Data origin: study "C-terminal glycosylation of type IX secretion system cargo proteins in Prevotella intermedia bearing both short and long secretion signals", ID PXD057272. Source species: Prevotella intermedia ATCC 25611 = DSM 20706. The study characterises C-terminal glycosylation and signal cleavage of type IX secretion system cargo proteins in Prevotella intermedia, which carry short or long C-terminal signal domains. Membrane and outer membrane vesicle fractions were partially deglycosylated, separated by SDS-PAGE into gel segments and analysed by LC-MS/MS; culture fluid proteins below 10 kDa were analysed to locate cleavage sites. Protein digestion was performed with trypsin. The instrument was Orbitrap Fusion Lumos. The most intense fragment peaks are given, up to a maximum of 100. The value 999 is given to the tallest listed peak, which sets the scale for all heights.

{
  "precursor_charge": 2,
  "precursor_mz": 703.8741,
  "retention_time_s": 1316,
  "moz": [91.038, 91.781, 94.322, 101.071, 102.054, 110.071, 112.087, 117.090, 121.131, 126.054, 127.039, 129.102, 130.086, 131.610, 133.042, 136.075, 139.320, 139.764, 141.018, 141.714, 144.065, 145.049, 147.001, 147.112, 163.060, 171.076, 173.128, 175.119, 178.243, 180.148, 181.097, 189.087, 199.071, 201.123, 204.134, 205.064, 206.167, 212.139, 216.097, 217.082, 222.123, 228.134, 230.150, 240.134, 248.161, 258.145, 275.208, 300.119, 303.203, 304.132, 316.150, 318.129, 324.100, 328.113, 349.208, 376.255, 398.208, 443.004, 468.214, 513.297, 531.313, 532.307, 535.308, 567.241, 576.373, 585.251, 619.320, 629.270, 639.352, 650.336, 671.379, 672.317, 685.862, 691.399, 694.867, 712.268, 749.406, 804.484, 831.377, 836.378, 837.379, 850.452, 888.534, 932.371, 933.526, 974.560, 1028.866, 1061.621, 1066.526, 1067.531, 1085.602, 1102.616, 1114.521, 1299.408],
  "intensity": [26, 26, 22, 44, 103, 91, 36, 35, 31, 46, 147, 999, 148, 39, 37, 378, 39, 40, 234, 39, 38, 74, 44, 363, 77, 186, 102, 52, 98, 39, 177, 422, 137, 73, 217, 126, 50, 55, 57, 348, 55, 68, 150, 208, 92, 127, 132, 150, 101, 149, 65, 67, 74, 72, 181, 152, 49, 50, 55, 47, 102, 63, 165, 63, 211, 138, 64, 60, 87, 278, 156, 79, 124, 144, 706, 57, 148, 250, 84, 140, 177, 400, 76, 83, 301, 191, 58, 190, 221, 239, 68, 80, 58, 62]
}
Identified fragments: 147.11 y1 +K; 275.21 y2 +K; 376.26 y3 +T; 576.37 y5 +SL; 691.40 y6 +D; 804.48 y7 +I; 933.53 y8 +E; 1061.62 y9 +K; 531.31 y9++; 639.35 y11++ +SE; 217.08 b2 +ES; 831.38 b7; 129.10 y1-H2O; 130.09 y1-NH3; 199.07 b2-H2O; 328.11 b3-H2O; 585.25 b5-H2O; 1114.52 b10-H2O; 102.05 a1; 189.09 a2; 318.13 a3; 694.87 precursor-H2O++; 316.15 int(IDS)
First choice: ESEKEIDSLTKK
Probability: 0.99
Other possibilities: -
Chemical formula: C59H103N15O24
Monoisotopic mass: 1405.7300 Da
Intensity explained: 42%
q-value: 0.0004
Stretches of unproven order: S8-L9
Probably co-isolated: M(ox)GVQSNKITQVGK [z=2] - 204.13 y2; 205.06 b2; 303.20 y3; 304.13 b3; 532.31 y5; 974.56 y9; 1102.62 y10